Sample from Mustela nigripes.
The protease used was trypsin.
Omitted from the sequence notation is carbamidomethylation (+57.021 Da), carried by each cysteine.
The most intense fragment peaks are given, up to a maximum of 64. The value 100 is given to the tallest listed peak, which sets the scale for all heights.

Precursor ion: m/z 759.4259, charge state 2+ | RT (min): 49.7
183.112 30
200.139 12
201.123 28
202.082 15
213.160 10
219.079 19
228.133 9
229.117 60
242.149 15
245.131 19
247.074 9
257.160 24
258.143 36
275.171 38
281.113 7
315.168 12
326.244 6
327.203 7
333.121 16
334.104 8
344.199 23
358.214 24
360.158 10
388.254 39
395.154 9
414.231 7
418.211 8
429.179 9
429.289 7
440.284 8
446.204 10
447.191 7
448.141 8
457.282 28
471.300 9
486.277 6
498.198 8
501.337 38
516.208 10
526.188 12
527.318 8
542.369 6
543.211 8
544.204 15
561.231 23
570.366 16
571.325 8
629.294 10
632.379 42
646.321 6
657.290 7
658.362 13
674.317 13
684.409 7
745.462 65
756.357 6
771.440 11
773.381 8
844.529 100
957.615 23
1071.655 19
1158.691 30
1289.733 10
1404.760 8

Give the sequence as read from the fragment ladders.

Precursor m/z 759.4259 at 2+ works out to 1516.837 Da neutral mass.

y ions: C-terminus first, starting mass water plus a proton (19.018):
y2 275.171: +256.153 = tentatively K + Q, order unknown
y3 388.254: +113.083 = L/I
y4 501.337: +113.083 = L/I
y5 632.379: +131.042 = M
y6 745.462: +113.083 = L/I
y7 844.529: +99.067 = V
y8 957.615: +113.086 = L/I
y9 1071.655: +114.040 = N
y10 1158.691: +87.036 = S
y11 1289.733: +131.042 = M
y12 1404.760: +115.027 = D
Delta mass, final y ion to intact peptide (MH+): 113.08 = L/I

b fragments, read from the N-terminus, starting with one proton (1.007):
b2 229.117: +228.110 = tentatively D + L/I, or E + V, or M + P, order unknown
b3 360.158: +131.041 = M
b4 447.191: +87.033 = S
b5 561.231: +114.040 = N
b6 674.317: +113.086 = L/I
b7 773.381: +99.064 = V

That gives LDMSNLVLMLL[256.153 Da]; these steps do not settle the rest. Leu and Ile weigh the same, so both are written L.

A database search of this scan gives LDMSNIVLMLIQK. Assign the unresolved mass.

256.153 = QK (calculated 256.154)
Whole peptide: calculated 1516.836 Da, measured 1516.837.

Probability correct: 0.99
Peak annotations: y7 (844.529), y6 (745.462), b2 (229.117), y5 (632.379), y3 (388.254), y4 (501.337), y2 (275.171), y2-NH3 (258.143), y10 (1158.691), a2 (201.123), internal IVLM (457.282), internal LML (358.214), y2-H2O (257.160), internal VLM (344.199), y8 (957.615), b5 (561.231), internal MS (219.079), internal LM (245.131), y9 (1071.655), internal MSN (333.121), internal SN (202.082), internal IQ (242.149), b5-NH3 (544.204), b6 (674.317), internal NI-CO (200.139), internal SNI (315.168), b3 (360.158), y11 (1289.733), internal MSNI (446.204), internal IV (213.160), b4-H2O (429.179), internal DM (247.074), internal LMLI (471.300), internal NI (228.133), y12 (1404.760), b7 (773.381), internal NIVL (440.284), internal DMS (334.104), b6-NH3 (657.290), internal NIV (327.203), internal SNIV (414.231), b4 (447.191), b7-NH3 (756.357), internal IVL (326.244), a6 (646.321), internal MLIQ (486.277)